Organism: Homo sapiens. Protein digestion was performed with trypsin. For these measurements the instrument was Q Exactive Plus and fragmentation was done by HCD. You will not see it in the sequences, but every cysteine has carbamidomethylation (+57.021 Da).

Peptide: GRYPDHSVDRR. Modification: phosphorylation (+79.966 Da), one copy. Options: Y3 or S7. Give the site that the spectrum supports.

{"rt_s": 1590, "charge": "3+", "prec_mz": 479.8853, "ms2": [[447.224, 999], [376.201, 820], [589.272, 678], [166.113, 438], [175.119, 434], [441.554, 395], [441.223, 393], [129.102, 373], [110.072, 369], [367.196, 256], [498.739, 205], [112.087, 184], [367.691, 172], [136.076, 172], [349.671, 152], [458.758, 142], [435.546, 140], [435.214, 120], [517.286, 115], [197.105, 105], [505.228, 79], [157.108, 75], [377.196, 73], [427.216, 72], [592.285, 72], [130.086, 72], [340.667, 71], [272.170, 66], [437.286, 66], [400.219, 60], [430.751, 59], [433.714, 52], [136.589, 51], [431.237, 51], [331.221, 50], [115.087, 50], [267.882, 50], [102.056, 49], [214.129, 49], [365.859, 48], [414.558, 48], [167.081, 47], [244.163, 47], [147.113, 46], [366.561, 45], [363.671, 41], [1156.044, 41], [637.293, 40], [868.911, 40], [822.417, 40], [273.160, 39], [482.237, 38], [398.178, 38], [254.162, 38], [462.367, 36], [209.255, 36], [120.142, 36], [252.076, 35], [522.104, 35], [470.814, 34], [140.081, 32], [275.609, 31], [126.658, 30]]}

The modification is on S7: GRYPDHS[Phospho]VDRR. S7 fits b6^2+ at 363.671, b3 at 377.196 and b5 at 589.272; the alternative, Y3, fails to.

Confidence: firm, 99%
Peak assignments:
H immonium 110.07
R-NH3 immonium 112.09
Y immonium 136.08
y1-H2O 157.11
y2^2+ 166.11
y1 175.12
b2-NH3 197.11
b2 214.13
y4^2+ 273.16
y2 331.22
b6^2+ 363.67
y6-H3PO4^2+ 376.20
b3 377.20
b7-H3PO4^2+ 398.18
y7-H3PO4^2+ 433.71
precursor-H3PO4^3+ 447.22
y8-H3PO4^2+ 482.24
b9-H3PO4^2+ 505.23
b5 589.27